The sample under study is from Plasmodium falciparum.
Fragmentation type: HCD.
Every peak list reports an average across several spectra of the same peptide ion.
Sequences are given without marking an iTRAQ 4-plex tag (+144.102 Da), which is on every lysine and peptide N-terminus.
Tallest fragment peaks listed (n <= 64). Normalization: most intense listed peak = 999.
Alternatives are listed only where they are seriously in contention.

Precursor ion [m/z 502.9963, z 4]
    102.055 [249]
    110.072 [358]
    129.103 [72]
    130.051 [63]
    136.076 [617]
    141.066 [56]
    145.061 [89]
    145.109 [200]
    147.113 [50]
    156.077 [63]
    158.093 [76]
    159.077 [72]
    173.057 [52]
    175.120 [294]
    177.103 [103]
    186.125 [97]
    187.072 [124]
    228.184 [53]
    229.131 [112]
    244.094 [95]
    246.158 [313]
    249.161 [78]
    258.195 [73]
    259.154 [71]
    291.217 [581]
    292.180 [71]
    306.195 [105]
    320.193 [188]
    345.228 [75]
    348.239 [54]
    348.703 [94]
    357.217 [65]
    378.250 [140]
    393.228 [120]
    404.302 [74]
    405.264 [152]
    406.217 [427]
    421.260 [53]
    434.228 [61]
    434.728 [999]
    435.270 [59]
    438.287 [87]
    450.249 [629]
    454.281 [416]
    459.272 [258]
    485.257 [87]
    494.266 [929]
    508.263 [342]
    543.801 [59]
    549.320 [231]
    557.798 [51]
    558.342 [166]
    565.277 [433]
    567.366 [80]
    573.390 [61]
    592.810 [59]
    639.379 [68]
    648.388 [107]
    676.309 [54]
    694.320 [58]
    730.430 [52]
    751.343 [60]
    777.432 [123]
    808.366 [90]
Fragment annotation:
- 175.120: y1 +R
- 246.158: y2 +A
- 393.228: y3 +F
- 450.249: y4 +G
- 565.277: y5 +D
- 694.320: y6 +E
- 751.343: y7 +G
- 808.366: y8 +G
- 292.180: b1 +F
- 405.264: b2 +L
- 639.379: b4 +PH
- 320.193: b4++
- 348.703: b5++ +G
- 406.217: b6++ +D
- 434.728: b7++ +G
- 508.263: b8++ +F
- 557.798: b9++ +V
- 158.093: y1-NH3
- 229.131: y2-NH3
- 676.309: y6-H2O
- 145.061: internal SG
- 159.077: internal GE-CO
- 173.057: internal GD
- 187.072: internal GE
- 244.094: internal GGE
- 102.055: immonium E
- 110.072: immonium H
- 145.109: tag ion
Top hit: FLPHGDGFVSGGEDGFAR (99%)
PTMs: only the fixed ones | Explained intensity: 52% | Cleavages seen: 16 of 17